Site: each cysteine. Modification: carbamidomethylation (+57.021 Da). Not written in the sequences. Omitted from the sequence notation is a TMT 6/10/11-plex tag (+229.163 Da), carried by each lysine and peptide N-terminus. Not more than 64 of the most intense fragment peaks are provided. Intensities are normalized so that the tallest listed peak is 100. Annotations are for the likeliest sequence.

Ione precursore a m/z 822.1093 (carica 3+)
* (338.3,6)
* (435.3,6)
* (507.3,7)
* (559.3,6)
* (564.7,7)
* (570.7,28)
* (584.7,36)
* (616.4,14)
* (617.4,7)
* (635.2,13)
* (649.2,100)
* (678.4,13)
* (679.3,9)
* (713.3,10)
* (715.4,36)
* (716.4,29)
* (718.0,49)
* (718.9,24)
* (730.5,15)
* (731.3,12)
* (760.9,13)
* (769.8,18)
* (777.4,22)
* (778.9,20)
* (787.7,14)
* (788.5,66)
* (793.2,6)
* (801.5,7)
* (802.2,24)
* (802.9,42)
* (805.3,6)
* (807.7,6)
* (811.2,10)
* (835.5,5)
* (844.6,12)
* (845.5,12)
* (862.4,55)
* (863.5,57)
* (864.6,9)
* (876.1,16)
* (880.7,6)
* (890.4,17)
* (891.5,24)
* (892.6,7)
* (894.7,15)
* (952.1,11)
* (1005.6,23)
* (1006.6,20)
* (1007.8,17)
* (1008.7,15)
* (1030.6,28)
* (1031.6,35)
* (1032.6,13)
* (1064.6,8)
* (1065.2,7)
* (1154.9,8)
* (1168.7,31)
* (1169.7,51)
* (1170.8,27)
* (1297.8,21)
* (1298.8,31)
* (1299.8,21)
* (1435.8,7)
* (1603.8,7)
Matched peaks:
| m/z | ion |
|---|---|
| 338.3 | y2 +YR |
| 678.4 | y5 +NLL |
| 777.4 | y6 +V |
| 890.4 | y7 +I |
| 1005.6 | y8 +D |
| 1168.7 | y9 +Y |
| 1297.8 | y10 +E |
| 718.0 | y11^2 +H |
| 802.2 | y13^2 +PA |
| 559.3 | b3 +DTI |
| 616.4 | b4 +G |
| 715.4 | b5 +V |
| 862.4 | b6 +F |
| 1030.6 | b8 +PA |
| 730.5 | b11^2 +HEY |
| 787.7 | b12^2 +D |
| 844.6 | b13^2 +I |
| 778.9 | b12-18^2 |
| 835.5 | b13-18^2 |
| 584.7 | y9^2 or b9^2 |
| 649.2 | y10^2 or b10^2 |
| 617.4 | b4 13C |
Proposed sequence: DTIGVFPAHEYDIVNLLYR
How sure: confident
Modified residues: only the fixed ones
Molecular formula: C112[13C]4H175N26[15N]O32
Calculated mass: 2463.3001 Da
Explained intensity: 43%
Protein: CubicO group peptidase (PAPYR_524, A0ABQ8UTU1)
Location: 604-622
Measured neutral mass: 2463.306 Da

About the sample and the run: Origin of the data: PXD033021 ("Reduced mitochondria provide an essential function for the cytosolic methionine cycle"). The sample comes from Paratrimastix pyriformis. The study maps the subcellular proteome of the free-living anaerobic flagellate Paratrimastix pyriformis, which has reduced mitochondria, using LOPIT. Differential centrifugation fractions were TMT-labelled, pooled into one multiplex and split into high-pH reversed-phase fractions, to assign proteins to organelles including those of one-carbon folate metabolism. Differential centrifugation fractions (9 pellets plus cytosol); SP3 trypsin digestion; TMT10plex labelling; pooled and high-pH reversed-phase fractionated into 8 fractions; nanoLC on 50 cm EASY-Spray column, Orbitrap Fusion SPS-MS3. Conditions of this sample: material: cells; tmt channels: differential centrifugation subcellular fractions (LOPIT). Proteins were cut into peptides with trypsin. The instrument in this experiment was Orbitrap Fusion; ions were fragmented by CID. Fragments were measured at unit resolution, so match them within 0.5 m/z.